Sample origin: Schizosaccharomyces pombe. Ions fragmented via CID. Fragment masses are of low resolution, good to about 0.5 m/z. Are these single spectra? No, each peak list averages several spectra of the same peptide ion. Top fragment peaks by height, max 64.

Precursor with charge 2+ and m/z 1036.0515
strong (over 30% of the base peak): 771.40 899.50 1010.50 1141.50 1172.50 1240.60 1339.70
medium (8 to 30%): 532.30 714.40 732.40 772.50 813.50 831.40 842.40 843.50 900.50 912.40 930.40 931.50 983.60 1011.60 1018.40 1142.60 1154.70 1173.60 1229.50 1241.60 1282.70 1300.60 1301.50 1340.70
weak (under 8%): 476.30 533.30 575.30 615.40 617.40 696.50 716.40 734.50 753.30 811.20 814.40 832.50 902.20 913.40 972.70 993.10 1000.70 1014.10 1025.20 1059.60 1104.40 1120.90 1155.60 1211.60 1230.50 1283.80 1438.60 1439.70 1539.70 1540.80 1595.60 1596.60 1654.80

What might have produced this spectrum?
PVGYDTVVVIEGAPVVEEAK - 99%

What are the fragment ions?
y4: 476.30
b5: 532.30
b5 13C: 533.30
y5: 575.30
b7-18: 714.40
b7: 732.40
y7-18: 753.30
y7: 771.40
y7 13C: 772.50
b8-18: 813.50
b8-18 13C: 814.40
b8: 831.40
b8 13C: 832.50
y8: 842.40
y8 13C: 843.50
y9: 899.50
y9 13C: 900.50
b9-18: 912.40
b9: 930.40
b9 13C: 931.50
y10-18: 1010.50
y10-18 13C: 1011.60
y11: 1141.50
y11 13C: 1142.60
b11-18: 1154.70
b11-18 13C: 1155.60
b11: 1172.50
b11 13C: 1173.60
b12-18: 1211.60
b12: 1229.50
b12 13C: 1230.50
y12: 1240.60
y12 13C: 1241.60
b13-18: 1282.70
b13-18 13C: 1283.80
b13: 1300.60
b13 13C: 1301.50
y13: 1339.70
y13 13C: 1340.70
y15: 1539.70
y15 13C: 1540.80
y16: 1654.80

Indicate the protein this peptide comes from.
Eukaryotic translation initiation factor 3 subunit B (SPAC25G10.08, Q10425), residues 34 to 53.